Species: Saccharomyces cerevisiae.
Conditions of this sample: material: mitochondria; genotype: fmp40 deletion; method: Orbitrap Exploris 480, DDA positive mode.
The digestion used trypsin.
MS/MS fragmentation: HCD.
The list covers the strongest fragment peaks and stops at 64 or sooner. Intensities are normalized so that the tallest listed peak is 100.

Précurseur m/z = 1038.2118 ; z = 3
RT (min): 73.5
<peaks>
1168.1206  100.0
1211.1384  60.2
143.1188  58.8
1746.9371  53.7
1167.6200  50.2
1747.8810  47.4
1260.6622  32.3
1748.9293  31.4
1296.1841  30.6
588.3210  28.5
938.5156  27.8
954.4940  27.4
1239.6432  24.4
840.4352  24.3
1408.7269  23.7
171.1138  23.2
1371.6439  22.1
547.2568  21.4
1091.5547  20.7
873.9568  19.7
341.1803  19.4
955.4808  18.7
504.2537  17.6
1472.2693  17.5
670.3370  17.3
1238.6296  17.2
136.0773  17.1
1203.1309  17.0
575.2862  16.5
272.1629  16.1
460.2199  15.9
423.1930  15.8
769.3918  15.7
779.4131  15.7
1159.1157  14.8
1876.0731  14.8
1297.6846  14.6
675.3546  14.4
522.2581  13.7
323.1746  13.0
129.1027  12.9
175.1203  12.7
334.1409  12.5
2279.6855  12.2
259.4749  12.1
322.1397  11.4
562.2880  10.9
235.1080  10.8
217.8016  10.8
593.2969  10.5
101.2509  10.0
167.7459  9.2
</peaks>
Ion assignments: y1 = 175.1203 | y5 = 670.3370 | y6 = 769.3918 | y7 = 840.4352 | y8 = 954.4940 | y9 = 1091.5547 | y12 = 1408.7269 | y15 = 1746.9371 | y15^2 = 873.9568 | y20^2 = 1167.6200 | y21^2 = 1211.1384 | y22^2 = 1260.6622 | y23^2 = 1296.1841 | b2 = 171.1138 | b3 = 272.1629 | b5 = 522.2581 | b6 = 593.2969 | b8 = 779.4131 | b12 = 1238.6296 | y20-NH3^2 = 1159.1157 | b4-H2O = 341.1803 | b5-H2O = 504.2537 | b6-H2O = 575.2862 | b13-NH3^2 = 675.3546 | a2 = 143.1188 | int YA = 235.1080 | int SYA = 322.1397 | int TSYA = 423.1930 | int PYAQ = 460.2199 | int PYAQK = 588.3210 | imm Y = 136.0773 | y20^2 M+1 = 1168.1206 | b12 M+1 = 1239.6432
Matches:
- GITSYAVSPYAQKPLQGIFHNAVFNSFR | secure, 99%
Molecular formula: C145H214N38O39
Monoisotopic mass: 3111.5930 Da
Mass error: +6.6 ppm
Explained intensity: 72%
Observed mass: 3111.614 Da
Residues the ladder does not order: G1-I2, S4-Y5, P9-Q12, P14-Q16, G17-F19, F24-F27